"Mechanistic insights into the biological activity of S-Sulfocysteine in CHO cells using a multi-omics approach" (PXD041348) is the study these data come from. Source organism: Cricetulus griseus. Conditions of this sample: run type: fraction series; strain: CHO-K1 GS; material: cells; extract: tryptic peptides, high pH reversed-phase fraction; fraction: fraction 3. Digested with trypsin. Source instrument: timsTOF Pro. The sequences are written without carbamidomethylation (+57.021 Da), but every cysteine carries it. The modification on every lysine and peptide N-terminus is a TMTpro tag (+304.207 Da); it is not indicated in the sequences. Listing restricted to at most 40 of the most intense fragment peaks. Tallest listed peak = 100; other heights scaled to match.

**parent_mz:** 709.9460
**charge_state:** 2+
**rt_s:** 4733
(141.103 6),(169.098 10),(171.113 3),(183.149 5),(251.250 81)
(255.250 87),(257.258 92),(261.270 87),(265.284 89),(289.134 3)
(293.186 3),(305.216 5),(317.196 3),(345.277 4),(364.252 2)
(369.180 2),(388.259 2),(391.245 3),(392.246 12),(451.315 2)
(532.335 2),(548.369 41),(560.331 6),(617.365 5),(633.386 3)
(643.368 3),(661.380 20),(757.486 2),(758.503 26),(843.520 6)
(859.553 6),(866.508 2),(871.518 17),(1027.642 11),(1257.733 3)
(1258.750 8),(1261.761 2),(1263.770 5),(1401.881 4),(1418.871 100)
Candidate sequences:
* SPATPLPK | 99%
PTMs: only the fixed ones | Elemental formula: C53[13C]14H113N11[15N]4O17 | Calculated mass: 1417.8790 Da | Error: -1.1 ppm | Intensity explained: 33% | Bond coverage: 5 of 7 | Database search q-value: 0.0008 | Order taken from the database: P2-A3, P5-L6
Assignments: 364.252: a1 | 392.246: b1 | 451.315: y1 | 532.335: a3 | 548.369: y2 | 560.331: b3 | 633.386: a4 | 643.368: b4-H2O | 661.380: b4 | 758.503: y4 | 843.520: a6 | 859.553: y5 | 871.518: b6 | 1027.642: y7 | 1418.871: p